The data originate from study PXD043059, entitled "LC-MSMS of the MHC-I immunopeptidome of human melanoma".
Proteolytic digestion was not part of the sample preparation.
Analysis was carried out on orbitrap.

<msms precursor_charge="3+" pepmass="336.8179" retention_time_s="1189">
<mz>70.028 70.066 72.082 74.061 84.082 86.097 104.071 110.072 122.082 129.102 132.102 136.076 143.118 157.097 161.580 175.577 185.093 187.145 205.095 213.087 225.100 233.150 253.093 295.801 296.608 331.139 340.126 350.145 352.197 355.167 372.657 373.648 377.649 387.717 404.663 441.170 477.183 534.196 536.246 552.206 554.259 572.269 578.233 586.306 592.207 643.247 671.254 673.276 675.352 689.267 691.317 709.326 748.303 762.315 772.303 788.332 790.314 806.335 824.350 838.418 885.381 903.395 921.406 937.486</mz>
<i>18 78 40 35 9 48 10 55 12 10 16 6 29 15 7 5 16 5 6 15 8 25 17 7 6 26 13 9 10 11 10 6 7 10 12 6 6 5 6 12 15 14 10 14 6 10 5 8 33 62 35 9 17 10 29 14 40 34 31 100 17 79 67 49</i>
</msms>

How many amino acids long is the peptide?
Its length is 9 residues.

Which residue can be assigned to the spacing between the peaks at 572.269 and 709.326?
A gap of 137.057 fits histidine (H), residue mass 137.059.

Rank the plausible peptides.
SPDHSDHTL
Estimated confidence: 90%
Alternatives: PDHSDHTLS (10%)
Another sequence also explains some of the peaks.

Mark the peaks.
70.066 imm P | 74.061 imm T | 86.097 imm L/I | 110.072 imm H | 132.102 y(1) | 157.097 a(2) | 185.093 b(2) | 213.087 internal PD | 225.100 internal HS | 233.150 y(2) | 253.093 internal DH | 331.139 p-NH3+++ | 340.126 internal DHS | 350.145 internal PDH | 352.197 y(3)-H2O | 355.167 y(6)++ | 441.170 internal SDHT | 477.183 internal HSDH | 552.206 internal PDHSD | 554.259 y(5)-H2O | 572.269 y(5) | 689.267 internal PDHSDH | 691.317 y(6)-H2O | 709.326 y(6) | 806.335 y(7)-H2O | 824.350 y(7) | 903.395 y(8)-H2O | 921.406 y(8)

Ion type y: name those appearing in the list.
y1, y2, y5, y6, y7 and y8.

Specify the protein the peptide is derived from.
Tensin-3 (TNS3, Q68CZ2), residues 379 to 387.